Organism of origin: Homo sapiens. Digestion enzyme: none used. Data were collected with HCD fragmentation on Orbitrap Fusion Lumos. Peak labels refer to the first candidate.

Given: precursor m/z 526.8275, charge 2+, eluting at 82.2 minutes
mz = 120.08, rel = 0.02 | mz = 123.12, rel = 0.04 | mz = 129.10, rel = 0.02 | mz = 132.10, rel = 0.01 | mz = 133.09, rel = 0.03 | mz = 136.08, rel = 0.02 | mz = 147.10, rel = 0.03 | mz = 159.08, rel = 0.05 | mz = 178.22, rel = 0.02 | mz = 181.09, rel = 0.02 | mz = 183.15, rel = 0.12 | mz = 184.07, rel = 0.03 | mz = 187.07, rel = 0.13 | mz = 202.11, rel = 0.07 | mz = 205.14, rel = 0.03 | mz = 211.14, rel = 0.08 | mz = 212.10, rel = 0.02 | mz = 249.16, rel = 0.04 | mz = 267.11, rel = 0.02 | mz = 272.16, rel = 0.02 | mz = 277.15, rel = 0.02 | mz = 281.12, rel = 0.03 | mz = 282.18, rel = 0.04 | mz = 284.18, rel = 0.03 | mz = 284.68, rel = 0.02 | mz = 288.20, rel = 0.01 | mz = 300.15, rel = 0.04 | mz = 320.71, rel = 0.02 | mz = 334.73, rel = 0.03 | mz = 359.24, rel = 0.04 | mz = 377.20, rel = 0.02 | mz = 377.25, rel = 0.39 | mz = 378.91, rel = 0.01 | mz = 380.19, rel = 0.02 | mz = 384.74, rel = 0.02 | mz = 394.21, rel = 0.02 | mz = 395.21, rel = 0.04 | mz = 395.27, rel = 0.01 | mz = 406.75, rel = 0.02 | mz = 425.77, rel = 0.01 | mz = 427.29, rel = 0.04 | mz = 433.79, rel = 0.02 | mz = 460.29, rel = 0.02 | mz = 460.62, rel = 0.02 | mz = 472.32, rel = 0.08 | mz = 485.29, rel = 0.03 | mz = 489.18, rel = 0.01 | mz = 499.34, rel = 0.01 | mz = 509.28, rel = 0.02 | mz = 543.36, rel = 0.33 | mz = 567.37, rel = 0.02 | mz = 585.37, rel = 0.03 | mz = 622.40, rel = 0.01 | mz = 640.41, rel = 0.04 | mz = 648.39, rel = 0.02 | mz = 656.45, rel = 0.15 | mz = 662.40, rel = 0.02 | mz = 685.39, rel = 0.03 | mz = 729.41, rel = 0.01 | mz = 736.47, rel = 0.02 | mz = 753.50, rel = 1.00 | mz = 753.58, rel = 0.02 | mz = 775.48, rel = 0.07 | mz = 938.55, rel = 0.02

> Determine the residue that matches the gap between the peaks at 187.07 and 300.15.
The step is 113.08; leucine or isoleucine (L/I) has residue mass 113.08 and matches it.

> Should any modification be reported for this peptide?
No, nothing to report.

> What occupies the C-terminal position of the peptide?
Leucine or isoleucine, L/I.

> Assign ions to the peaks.
mz,ion
132.10,y(1) +L
288.20,y(2) +R
359.24,y(3) +A
472.32,y(4) +I
543.36,y(5) +A
656.45,y(6) +L
753.50,y(7) +P
377.25,y(7)^2
433.79,y(8)^2 +I
187.07,b(2) +DA
300.15,b(3) +I
736.47,y(7)-17
159.08,a(2)
272.16,a(3)
183.15,int IP-28
211.14,int IP
282.18,int AIP
395.27,int AIPL
622.40,int PLAIAR

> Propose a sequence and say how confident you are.
DAIPLAIARL (firm, 99%)

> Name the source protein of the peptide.
Capping protein-inhibiting regulator of actin dynamics (CRACD, Q6ZU35), residues 143 to 152.